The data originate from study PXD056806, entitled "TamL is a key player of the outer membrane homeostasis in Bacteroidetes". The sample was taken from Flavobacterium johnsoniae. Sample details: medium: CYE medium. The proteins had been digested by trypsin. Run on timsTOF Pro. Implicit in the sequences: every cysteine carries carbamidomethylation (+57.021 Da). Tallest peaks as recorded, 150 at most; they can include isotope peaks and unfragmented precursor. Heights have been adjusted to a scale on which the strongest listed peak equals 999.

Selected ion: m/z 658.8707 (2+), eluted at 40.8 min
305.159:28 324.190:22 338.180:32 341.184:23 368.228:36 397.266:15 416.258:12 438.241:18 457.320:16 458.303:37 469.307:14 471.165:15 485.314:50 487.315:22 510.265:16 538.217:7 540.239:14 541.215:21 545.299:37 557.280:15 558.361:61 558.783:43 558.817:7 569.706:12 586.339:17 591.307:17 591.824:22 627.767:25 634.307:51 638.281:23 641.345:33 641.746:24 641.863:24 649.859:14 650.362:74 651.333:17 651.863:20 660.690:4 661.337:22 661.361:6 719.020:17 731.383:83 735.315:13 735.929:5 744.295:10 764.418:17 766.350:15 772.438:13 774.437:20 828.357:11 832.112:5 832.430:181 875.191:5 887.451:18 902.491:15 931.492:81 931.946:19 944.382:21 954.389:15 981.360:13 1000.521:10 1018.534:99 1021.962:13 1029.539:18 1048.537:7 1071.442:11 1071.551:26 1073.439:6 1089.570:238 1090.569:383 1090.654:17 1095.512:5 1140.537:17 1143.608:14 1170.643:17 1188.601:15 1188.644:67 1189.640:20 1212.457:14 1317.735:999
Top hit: KVASVTWEQIR - 99%
Theoretical neutral mass: 1315.7248 Da; Precursor error: +1.5 ppm; Share of listed intensity explained: 30%; Cleavages seen: 9 of 10; Protein: Large ribosomal subunit protein uL11 (rplK, A5FIK2); Position in protein: 96-106; Taxon: Flavobacterium johnsoniae; Order taken from the database: I10-R11
Ions assigned:
* 368.228 = b4-H2O
* 416.258 = y3
* 485.314 = b5
* 545.299 = y4
* 649.859 = p-H2O^2
* 650.362 = p-NH3^2
* 731.383 = y5
* 772.438 = b7
* 832.430 = y6
* 931.492 = y7
* 1000.521 = y8-H2O
* 1018.534 = y8
* 1029.539 = b9
* 1071.551 = y9-H2O
* 1089.570 = y9
* 1170.643 = y10-H2O
* 1188.644 = y10
* 1189.640 = y10 13C